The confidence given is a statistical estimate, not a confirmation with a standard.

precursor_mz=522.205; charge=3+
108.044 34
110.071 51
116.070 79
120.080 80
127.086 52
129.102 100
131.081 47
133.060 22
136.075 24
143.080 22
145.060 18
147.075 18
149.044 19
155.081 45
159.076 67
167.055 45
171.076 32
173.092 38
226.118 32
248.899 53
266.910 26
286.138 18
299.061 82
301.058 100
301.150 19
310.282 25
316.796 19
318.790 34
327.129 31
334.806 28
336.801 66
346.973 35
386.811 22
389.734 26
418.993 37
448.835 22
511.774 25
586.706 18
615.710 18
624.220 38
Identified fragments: nothing assigned
Ranked matches: unassigned

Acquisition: Sample organism: Homo sapiens. Conditions of this sample: material: urine; method: CE-MS/MS, Orbitrap Velos, positive mode, HCD. The samples were not digested with a protease.